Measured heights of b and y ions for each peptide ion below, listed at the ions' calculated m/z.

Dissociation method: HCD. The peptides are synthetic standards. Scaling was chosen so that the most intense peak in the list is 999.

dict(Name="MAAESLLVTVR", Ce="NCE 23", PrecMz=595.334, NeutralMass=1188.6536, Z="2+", Mz=np.array([175.119, 203.085, 274.122, 375.235, 403.165, 474.303, 490.197, 494.295, 587.388, 700.472, 716.365, 787.504, 916.546, 987.583, 1058.620]), intensity=np.array([380, 569, 370, 649, 400, 500, 200, 190, 579, 400, 200, 859, 539, 999, 240]), annotation=["y(1)", "b(2)", "b(3)", "y(3)", "b(4)", "y(4)", "b(5)", "y(9)(2+)", "y(5)", "y(6)", "b(7)", "y(7)", "y(8)", "y(9)", "y(10)"])

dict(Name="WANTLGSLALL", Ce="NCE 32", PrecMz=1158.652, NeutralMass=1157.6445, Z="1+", Mz=np.array([245.186, 258.124, 316.223, 372.167, 429.307, 473.214, 586.298, 643.320, 730.352, 843.436, 914.473, 1027.557]), intensity=np.array([122, 731, 49, 950, 37, 999, 840, 268, 280, 329, 402, 110]), annotation=["y(2)", "b(2)", "y(3)", "b(3)", "y(4)", "b(4)", "b(5)", "b(6)", "b(7)", "b(8)", "b(9)", "b(10)"])

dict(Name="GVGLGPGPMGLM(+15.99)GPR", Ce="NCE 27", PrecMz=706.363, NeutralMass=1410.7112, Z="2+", Mz=np.array([157.097, 214.119, 272.172, 327.203, 329.193, 384.224, 437.717, 466.228, 476.229, 514.754, 538.298, 543.265, 589.313, 599.807, 628.318, 646.334, 677.852, 766.392, 777.375, 874.427, 931.449, 936.497, 1028.502, 1083.533, 1085.523, 1255.629]), intensity=np.array([30, 220, 20, 90, 60, 120, 130, 50, 50, 999, 20, 939, 30, 130, 250, 110, 10, 20, 20, 220, 120, 10, 589, 20, 569, 30]), annotation=["b(2)", "b(3)", "y(2)", "b(4)", "y(3)", "b(5)", "y(8)(2+)", "y(9)(2+)", "y(4)", "y(10)(2+)", "b(7)", "y(11)(2+)", "y(5)", "y(12)(2+)", "y(13)(2+)", "y(6)", "y(14)(2+)", "b(9)", "y(7)", "y(8)", "y(9)", "b(11)", "y(10)", "b(12)", "y(11)", "y(13)"])

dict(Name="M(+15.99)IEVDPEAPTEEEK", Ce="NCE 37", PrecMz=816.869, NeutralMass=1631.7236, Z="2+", Mz=np.array([147.113, 261.127, 276.155, 390.169, 405.198, 515.240, 534.241, 604.265, 635.288, 732.341, 803.378, 901.397, 932.421, 1029.474, 1144.500, 1243.569, 1372.611]), intensity=np.array([50, 809, 80, 919, 90, 40, 130, 80, 70, 999, 400, 20, 50, 679, 110, 50, 30]), annotation=["y(1)", "b(2)", "y(2)", "b(3)", "y(3)", "y(9)(2+)", "y(4)", "b(5)", "y(5)", "y(6)", "y(7)", "b(8)", "y(8)", "y(9)", "y(10)", "y(11)", "y(12)"])